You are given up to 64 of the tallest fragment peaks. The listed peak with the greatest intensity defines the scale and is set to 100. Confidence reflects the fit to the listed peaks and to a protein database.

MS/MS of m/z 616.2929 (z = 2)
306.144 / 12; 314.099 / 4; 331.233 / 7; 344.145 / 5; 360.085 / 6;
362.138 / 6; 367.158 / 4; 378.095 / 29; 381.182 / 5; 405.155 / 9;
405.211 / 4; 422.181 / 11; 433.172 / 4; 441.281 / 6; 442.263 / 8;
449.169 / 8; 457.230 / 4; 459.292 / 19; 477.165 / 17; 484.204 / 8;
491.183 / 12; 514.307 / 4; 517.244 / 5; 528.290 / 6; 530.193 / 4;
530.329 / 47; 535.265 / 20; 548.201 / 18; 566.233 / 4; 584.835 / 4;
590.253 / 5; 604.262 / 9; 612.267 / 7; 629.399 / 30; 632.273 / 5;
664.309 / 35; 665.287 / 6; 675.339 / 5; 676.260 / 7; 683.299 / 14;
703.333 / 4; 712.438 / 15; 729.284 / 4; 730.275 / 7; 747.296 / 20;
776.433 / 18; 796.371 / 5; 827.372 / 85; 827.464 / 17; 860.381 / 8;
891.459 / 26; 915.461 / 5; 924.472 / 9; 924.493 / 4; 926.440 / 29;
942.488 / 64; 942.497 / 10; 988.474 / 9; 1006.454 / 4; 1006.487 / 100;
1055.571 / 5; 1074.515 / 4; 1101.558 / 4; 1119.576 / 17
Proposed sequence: SAFVYEIC(cam)SR
Est. probability: 99%
Alternatives: n/a
Calculated mass: 1230.5703 Da | Mass error: +0.8 ppm | Matched intensity: 23% | Backbone bonds with an ion: 5 of 9 | Protein's organism: Schizosaccharomyces pombe | Neutral mass: 1230.571 Da | Stretches of unproven order: S1-F3, C8-R10
Fragment annotation: 306.14 b3, 405.16 y3-NH3, 405.21 b4, 422.18 y3, 535.27 y4, 664.31 y5, 827.37 y6, 926.44 y7
Probable second peptide in the scan: LIDDM(ox)VAQAIK, charge 2, m/z 616.83; its peaks: 331.23 y3, 457.23 b4, 459.29 y4, 530.33 y5, 604.26 b5, 629.40 y6, 703.33 b6, 776.43 y7, 891.46 y8, 1006.49 y9, 1119.58 y10

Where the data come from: The specimen is from Schizosaccharomyces pombe 927. Sample details: material: mitochondria; extract: anti-cMyc immunoprecipitate. enzyme=trypsin. Instrument | timsTOF Pro.